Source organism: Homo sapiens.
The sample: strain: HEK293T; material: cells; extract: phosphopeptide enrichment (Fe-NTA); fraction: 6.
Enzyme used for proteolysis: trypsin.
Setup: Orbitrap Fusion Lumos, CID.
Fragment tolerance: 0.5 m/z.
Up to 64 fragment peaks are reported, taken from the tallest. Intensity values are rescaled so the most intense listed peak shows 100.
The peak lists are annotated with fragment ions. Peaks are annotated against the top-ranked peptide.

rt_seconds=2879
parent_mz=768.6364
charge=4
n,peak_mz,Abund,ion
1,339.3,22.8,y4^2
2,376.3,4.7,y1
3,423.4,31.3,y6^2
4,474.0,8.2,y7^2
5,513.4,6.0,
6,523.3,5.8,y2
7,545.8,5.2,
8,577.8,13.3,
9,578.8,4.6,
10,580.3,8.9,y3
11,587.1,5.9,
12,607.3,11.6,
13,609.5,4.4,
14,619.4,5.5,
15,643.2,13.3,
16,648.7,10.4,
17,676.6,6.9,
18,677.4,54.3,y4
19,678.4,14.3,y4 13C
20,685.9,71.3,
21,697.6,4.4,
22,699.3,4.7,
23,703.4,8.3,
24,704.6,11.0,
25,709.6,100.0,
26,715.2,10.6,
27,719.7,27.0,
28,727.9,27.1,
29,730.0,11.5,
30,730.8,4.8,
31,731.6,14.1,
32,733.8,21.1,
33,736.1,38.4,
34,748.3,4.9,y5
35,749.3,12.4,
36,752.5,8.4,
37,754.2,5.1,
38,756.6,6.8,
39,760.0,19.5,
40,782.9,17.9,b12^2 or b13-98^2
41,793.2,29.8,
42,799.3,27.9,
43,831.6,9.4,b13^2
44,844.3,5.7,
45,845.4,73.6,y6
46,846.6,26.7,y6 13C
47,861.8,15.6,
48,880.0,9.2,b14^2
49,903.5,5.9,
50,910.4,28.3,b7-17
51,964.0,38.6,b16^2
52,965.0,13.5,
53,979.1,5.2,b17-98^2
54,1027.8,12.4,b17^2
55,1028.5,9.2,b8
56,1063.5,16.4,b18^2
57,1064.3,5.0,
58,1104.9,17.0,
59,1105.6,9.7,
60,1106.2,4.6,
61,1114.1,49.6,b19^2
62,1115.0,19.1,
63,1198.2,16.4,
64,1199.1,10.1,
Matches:
  [+229.1629]-AQPQDSATFAHT[+79.9663]PPPAQATPAPGFK[+229.1629] (confidence 80%)
  [+229.1629]-AQPQDS[+79.9663]ATFAHTPPPAQATPAPGFK[+229.1629] (confidence 10%)
  [+229.1629]-AQPQDSAT[+79.9663]FAHTPPPAQATPAPGFK[+229.1629] (confidence 5%)
The doubt is over which residue is modified.
From protein: Histone-lysine N-methyltransferase SETD1B (SETD1B, Q9UPS6)
Protein positions: 370-394
Measured neutral mass: 3070.516 Da